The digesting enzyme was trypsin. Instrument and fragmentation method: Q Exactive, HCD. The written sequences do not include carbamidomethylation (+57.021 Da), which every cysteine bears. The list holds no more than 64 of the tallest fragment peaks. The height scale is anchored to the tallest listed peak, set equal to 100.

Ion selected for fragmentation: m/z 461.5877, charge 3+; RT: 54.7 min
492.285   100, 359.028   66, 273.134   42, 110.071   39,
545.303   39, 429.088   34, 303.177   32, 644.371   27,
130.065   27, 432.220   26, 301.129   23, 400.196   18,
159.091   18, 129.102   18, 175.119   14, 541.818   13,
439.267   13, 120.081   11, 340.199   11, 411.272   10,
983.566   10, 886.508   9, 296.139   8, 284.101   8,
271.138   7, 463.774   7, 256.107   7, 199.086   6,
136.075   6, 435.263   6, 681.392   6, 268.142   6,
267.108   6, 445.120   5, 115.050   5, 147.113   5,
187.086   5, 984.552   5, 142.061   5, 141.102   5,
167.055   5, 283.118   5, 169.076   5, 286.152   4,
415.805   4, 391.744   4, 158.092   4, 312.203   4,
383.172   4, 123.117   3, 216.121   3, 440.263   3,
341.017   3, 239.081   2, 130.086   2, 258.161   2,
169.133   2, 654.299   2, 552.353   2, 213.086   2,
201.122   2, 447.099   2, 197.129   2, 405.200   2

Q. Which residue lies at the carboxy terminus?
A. Arginine (R).

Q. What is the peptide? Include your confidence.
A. NWVPK(gg)VLEQR
Assignment confidence: 99%
Also possible: none close

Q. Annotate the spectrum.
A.
ion	m/z
y1-NH3+	158.092
immonium W	159.091
VP-CO internal	169.133
y1+	175.119
VP internal	197.129
a2+	273.134
b2-H2O+	283.118
b2-NH3+	284.101
y2-NH3+	286.152
b2+	301.129
y2+	303.177
PK(gg)-CO internal	312.203
PK(gg) internal	340.199
b3-NH3+	383.172
b3+	400.196
y3+	432.220
VPK(gg) internal	439.267
y7++	492.285
y8++	541.818
y4+	545.303
PK(gg)VL internal	552.353
y5+	644.371
PK(gg)VLE internal	681.392
y6+	886.508
y7+	983.566

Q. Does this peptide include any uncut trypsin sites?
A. No site was missed.